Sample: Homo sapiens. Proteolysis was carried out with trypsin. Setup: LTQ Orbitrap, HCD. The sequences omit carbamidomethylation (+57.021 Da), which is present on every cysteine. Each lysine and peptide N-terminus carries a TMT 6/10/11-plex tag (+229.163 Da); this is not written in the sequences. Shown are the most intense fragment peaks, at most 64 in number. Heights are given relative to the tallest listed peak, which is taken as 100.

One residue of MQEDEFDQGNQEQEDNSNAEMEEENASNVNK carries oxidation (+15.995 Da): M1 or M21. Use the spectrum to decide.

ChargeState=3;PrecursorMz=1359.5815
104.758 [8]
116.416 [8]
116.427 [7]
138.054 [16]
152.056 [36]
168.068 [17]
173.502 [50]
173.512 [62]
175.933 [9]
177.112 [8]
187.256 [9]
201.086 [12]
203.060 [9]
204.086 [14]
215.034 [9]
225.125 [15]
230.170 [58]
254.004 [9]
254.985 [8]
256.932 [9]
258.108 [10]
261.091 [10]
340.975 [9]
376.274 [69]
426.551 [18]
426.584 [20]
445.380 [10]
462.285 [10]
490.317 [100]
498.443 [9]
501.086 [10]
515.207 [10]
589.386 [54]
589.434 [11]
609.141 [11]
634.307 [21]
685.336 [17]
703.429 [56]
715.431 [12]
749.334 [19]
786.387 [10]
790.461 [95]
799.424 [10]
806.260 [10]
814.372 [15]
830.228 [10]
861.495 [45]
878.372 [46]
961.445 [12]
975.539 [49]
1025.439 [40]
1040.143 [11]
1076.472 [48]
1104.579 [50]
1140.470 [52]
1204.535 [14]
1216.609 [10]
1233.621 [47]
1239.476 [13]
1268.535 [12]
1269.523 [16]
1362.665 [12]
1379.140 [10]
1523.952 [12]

The answer is M1, corresponding to M(ox)QEDEFDQGNQEQEDNSNAEMEEENASNVNK. The modification must be on M1, not on M21, to fit b5 at 878.372, b6 at 1025.439 and b7 at 1140.470.

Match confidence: 0.99
Annotation: 201.086 = internal AE | 230.170 = cleaved tag | 258.108 = internal QE | 261.091 = internal EM | 376.274 = y1 | 490.317 = y2 | 515.207 = internal QEQE | 589.386 = y3 | 634.307 = b3 | 685.336 = b4-CH4SO | 703.429 = y4 | 749.334 = b4 | 790.461 = y5 | 814.372 = b5-CH4SO | 861.495 = y6 | 878.372 = b5 | 961.445 = b6-CH4SO | 975.539 = y7 | 1025.439 = b6 | 1076.472 = b7-CH4SO | 1104.579 = y8 | 1140.470 = b7 | 1204.535 = b8-CH4SO | 1216.609 = y9-NH3 | 1233.621 = y9 | 1268.535 = b8 | 1362.665 = y10